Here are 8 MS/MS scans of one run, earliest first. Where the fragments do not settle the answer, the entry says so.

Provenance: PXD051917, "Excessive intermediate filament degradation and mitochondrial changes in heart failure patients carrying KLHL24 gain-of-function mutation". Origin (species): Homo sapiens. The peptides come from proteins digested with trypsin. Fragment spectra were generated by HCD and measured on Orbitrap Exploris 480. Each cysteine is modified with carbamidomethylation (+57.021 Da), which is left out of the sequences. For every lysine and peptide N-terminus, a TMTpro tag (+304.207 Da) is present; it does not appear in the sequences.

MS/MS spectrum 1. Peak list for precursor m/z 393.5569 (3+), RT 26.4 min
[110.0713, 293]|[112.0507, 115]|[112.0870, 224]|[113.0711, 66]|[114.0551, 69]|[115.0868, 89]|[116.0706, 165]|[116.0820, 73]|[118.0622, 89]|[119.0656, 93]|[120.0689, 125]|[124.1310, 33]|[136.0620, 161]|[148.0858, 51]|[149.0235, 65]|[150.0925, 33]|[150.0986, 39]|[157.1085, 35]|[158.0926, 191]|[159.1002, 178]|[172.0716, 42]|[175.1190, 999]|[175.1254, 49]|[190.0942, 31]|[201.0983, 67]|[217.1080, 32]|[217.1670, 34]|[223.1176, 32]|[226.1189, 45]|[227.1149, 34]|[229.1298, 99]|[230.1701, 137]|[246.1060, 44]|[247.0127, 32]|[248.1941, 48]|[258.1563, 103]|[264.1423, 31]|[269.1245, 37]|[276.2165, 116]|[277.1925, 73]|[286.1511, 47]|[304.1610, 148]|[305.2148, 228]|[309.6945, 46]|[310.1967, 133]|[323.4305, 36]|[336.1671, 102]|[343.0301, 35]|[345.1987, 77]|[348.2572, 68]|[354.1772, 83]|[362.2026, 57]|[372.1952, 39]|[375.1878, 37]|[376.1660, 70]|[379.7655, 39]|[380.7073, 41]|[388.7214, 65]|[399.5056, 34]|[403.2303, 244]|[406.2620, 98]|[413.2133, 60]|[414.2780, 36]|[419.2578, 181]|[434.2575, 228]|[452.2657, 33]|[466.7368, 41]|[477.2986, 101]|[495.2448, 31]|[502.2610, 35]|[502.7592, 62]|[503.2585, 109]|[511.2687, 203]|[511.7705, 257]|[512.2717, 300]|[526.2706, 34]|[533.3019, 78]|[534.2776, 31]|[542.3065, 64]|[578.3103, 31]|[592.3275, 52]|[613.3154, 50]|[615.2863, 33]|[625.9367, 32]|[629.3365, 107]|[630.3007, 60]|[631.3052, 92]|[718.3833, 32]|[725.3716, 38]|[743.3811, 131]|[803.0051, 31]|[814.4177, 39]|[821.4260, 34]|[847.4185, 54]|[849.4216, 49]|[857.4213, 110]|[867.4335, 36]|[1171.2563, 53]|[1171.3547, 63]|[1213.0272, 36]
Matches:
1. NNSRVER [medium, 75%]
2. something else [very low, 25%]
Marked peaks:
- R-17 immonium, 112.0870
- y1-18, 157.1085
- y1-17, 158.0926
- y1, 175.1190
- y2-18, 286.1511
- y2, 304.1610
- cleaved tag, 305.2148
- y6-17^2+, 372.1952
- y6^2+, 380.7073
- b4^2+, 388.7214
- y3, 403.2303
- b1, 419.2578
- b2, 533.3019
- y4-17, 542.3065
- y5-17, 629.3365
- y6-17, 743.3811

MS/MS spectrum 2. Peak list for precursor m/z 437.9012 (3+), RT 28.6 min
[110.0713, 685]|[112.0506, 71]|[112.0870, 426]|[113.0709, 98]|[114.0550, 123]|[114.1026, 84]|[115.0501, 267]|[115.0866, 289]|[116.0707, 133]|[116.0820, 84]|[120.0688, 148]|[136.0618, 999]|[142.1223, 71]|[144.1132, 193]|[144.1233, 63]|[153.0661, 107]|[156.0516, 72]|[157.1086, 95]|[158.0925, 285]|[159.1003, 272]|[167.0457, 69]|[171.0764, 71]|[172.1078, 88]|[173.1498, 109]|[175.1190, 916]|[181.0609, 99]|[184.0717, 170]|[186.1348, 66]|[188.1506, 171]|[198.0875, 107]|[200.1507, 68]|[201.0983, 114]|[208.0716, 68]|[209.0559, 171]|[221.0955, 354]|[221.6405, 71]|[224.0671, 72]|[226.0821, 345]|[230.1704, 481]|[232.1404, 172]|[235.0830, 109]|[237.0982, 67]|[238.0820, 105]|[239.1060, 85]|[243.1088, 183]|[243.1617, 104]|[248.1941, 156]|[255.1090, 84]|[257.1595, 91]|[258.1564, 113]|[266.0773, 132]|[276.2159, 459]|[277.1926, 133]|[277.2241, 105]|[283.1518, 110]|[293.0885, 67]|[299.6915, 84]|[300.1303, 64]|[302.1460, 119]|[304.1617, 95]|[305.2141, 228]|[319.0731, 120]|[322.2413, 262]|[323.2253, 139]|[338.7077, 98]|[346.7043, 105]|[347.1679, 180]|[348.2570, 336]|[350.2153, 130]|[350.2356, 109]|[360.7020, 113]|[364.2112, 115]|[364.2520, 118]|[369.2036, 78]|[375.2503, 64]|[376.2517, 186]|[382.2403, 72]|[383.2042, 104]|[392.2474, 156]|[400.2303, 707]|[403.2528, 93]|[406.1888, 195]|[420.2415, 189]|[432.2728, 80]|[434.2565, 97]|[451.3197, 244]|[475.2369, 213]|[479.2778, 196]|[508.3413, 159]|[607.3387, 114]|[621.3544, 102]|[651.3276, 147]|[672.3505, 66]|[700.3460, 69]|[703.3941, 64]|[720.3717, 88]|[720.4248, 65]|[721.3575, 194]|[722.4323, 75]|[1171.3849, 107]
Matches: no confident match

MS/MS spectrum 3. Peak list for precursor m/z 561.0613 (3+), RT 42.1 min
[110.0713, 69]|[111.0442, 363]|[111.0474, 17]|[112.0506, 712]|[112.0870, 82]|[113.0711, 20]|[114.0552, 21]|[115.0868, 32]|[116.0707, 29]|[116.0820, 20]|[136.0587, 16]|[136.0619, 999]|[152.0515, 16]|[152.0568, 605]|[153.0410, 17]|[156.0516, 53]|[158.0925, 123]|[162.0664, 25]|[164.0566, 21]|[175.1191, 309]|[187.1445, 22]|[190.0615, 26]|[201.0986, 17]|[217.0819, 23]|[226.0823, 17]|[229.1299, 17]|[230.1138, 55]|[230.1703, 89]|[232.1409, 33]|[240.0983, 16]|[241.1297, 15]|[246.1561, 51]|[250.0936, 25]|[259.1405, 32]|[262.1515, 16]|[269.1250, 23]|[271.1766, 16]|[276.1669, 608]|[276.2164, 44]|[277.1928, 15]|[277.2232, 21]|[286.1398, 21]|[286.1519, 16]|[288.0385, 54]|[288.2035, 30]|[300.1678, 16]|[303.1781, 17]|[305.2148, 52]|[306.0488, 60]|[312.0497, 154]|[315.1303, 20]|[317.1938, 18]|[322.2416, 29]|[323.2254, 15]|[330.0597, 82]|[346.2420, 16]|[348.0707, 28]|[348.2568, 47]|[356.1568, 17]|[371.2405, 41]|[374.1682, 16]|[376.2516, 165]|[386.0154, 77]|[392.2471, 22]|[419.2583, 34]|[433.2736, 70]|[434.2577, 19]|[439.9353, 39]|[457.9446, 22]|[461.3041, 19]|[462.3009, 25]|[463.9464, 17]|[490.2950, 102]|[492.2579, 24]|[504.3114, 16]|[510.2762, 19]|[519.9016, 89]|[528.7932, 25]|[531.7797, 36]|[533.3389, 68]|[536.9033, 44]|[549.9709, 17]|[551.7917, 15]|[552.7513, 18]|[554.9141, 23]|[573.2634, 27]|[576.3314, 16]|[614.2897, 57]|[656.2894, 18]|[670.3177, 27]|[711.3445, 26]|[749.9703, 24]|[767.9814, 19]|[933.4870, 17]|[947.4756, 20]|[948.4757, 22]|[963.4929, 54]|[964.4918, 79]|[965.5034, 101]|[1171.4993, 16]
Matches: no peptide assigned

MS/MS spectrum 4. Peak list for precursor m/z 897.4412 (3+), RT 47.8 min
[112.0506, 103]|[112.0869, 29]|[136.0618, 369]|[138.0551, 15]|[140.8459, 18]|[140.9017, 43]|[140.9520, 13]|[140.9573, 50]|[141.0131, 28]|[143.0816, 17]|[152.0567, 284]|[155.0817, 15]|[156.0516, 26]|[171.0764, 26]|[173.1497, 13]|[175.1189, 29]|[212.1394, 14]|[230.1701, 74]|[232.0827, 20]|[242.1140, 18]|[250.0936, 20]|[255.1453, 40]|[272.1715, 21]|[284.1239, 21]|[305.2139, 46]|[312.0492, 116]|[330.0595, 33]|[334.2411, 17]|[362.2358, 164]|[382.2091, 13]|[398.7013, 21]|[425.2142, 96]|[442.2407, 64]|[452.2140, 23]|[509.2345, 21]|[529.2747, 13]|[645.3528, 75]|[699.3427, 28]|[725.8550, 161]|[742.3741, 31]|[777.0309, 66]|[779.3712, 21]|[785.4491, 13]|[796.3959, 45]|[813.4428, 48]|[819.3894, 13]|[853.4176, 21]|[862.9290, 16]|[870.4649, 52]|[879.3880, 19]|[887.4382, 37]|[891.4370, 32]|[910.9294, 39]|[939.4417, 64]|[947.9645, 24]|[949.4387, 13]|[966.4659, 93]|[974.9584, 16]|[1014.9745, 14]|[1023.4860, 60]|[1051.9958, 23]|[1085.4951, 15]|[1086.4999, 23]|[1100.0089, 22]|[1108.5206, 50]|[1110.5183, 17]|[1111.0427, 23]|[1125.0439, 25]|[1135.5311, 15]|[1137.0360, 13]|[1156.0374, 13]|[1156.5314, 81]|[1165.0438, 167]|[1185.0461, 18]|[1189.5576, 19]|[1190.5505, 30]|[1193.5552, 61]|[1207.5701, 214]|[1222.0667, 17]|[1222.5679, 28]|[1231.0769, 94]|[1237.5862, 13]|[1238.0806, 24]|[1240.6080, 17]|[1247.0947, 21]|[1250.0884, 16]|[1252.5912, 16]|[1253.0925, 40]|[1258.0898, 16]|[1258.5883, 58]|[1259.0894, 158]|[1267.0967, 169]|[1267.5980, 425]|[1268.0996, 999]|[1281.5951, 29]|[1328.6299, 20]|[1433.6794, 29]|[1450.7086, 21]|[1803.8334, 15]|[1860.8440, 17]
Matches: no confident match

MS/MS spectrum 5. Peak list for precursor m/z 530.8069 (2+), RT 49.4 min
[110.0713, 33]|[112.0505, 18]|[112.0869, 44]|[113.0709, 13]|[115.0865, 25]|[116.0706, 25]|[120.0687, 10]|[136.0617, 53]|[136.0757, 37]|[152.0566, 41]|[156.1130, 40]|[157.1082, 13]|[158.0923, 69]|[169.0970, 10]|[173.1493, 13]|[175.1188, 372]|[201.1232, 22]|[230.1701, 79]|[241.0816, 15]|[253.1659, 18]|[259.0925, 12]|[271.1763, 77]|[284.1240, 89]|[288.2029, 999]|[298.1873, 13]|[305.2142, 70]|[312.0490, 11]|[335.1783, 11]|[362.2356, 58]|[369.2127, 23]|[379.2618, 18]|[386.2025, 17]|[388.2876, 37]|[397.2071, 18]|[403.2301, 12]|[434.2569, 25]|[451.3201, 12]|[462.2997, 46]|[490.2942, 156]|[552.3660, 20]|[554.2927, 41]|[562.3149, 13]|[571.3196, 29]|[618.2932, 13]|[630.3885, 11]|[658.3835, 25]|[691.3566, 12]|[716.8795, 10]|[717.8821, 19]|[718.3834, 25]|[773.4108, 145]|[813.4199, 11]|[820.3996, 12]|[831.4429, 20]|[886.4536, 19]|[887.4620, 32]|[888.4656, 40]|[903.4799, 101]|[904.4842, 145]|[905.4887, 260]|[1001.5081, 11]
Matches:
1. GQPADIR [medium, 65%]
2. something else [very low, 35%]
Marked peaks:
- R-17 immonium, 112.0869
- y1-18, 157.1082
- y1-17, 158.0923
- internal-PA, 169.0970
- y1, 175.1188
- y2-17, 271.1763
- internal-PAD, 284.1240
- y2, 288.2029
- cleaved tag, 305.2142
- b1, 362.2356
- y3-17, 386.2025
- internal-PADI, 397.2071
- y3, 403.2301
- a2, 462.2997
- b2, 490.2942
- y5-17, 554.2927
- y5, 571.3196
- a4, 630.3885
- b4, 658.3835
- b5, 773.4108

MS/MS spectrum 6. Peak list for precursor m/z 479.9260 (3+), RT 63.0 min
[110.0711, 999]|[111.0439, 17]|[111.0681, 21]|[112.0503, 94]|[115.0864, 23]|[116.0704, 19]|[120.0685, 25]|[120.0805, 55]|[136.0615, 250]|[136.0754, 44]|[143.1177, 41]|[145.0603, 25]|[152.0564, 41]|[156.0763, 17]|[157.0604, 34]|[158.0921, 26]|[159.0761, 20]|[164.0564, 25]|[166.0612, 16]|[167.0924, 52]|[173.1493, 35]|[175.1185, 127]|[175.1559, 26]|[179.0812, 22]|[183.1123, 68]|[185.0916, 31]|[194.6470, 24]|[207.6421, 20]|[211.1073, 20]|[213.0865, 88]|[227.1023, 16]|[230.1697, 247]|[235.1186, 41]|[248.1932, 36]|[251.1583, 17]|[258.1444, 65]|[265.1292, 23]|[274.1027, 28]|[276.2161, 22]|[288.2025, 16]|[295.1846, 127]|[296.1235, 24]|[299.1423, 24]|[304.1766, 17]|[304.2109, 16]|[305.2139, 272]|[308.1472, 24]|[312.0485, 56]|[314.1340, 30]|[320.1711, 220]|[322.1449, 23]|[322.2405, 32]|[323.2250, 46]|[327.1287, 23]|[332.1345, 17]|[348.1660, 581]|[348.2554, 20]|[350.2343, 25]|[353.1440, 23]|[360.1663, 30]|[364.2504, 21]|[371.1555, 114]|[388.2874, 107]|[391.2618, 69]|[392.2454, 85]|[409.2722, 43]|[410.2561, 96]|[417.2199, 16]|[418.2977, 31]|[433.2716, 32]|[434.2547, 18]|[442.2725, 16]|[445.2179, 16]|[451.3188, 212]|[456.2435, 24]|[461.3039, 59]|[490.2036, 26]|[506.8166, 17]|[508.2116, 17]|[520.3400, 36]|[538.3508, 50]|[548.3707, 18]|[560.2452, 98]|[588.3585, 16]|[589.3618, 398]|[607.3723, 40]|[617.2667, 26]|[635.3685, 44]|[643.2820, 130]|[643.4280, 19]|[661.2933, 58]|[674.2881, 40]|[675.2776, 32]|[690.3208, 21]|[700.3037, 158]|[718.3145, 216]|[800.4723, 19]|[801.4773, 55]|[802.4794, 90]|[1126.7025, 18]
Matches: unidentified

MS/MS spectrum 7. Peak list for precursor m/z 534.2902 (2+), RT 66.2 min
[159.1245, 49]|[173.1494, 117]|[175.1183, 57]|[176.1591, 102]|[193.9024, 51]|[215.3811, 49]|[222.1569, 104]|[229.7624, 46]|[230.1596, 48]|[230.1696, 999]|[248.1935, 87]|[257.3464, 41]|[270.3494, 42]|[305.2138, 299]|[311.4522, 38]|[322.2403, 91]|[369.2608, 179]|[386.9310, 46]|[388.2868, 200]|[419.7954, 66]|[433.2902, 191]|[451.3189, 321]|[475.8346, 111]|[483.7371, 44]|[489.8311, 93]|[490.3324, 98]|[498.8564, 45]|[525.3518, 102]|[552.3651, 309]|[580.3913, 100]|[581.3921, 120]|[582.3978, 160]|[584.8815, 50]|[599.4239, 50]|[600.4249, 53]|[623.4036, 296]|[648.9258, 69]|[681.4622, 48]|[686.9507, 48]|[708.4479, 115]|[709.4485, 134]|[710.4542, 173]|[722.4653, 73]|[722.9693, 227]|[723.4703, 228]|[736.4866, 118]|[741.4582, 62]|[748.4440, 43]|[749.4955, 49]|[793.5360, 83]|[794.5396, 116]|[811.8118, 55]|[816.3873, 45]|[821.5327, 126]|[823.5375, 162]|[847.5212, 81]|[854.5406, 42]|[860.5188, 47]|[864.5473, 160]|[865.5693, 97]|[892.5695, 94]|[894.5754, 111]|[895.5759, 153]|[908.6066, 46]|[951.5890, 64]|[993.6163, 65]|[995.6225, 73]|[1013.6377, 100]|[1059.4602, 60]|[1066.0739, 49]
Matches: unassigned

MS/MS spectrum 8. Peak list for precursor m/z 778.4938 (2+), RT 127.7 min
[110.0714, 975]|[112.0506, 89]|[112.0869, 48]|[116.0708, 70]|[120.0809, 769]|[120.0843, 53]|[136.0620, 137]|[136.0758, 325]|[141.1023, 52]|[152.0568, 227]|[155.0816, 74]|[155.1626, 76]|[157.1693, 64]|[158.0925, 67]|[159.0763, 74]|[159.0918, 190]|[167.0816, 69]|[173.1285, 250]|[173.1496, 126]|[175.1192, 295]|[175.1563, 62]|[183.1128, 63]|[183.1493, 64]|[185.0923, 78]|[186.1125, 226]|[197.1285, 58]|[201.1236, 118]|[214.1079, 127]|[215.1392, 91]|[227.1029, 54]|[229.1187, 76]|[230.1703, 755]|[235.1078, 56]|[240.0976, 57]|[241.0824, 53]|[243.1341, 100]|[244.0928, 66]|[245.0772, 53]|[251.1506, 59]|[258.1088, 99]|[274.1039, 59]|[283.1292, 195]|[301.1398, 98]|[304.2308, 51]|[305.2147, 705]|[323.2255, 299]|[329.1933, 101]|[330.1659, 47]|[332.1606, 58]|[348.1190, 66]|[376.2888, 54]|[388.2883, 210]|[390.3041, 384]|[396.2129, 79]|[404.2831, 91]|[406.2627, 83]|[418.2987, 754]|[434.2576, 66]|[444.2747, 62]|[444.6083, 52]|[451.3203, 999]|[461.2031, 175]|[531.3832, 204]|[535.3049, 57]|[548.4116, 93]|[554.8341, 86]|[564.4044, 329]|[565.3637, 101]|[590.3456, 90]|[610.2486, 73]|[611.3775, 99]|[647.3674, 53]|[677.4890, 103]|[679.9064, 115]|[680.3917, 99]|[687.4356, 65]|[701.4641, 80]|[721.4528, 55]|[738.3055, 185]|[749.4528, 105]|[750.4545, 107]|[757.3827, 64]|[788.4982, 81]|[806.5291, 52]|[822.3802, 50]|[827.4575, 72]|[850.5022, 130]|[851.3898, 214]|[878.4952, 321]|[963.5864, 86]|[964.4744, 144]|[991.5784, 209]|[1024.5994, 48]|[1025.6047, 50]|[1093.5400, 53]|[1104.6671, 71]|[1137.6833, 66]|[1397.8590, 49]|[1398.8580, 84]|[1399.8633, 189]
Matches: unknown